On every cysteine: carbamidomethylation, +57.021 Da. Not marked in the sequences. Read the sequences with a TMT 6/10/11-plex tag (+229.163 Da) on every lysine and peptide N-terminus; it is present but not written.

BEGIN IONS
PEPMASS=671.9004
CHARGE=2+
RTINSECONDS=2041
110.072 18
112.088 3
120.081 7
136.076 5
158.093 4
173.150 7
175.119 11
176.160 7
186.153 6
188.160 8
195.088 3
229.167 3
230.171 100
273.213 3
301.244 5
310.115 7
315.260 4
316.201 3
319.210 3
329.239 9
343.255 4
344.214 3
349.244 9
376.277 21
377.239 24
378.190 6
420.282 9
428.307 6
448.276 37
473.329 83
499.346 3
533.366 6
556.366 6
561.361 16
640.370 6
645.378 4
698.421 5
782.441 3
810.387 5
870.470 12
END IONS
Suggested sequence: FAIHGDPK (0.99)
Formula: C57[13C]8H101N13[15N]2O15 | Monoisotopic mass: 1341.7811 Da | Explained intensity: 75% | Backbone bonds with an ion: 6 of 7 | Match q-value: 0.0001 | Protein: Tubulin polymerization-promoting protein family member 3 (Tppp3, Q9CRB6) | Protein positions: 17-24 | Protein's organism: Mus musculus | Precursor neutral mass: 1341.786 Da
Identified fragments:
m/z 110.072: immonium H
m/z 120.081: immonium F
m/z 195.088: int. HG
m/z 230.171: cleaved tag
m/z 310.115: int. HGD
m/z 349.244: a1
m/z 376.277: y1
m/z 377.239: b1
m/z 420.282: a2
m/z 448.276: b2
m/z 473.329: y2
m/z 533.366: a3
m/z 561.361: b3
m/z 645.378: y4
m/z 698.421: b4
m/z 782.441: y5
m/z 870.470: b6

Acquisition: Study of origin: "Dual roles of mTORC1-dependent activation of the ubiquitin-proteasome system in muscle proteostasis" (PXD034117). The analysed material came from Mus musculus. Sample conditions: material: skeletal muscle. Protease used: trypsin. Mass spectrometer: Q Exactive HF.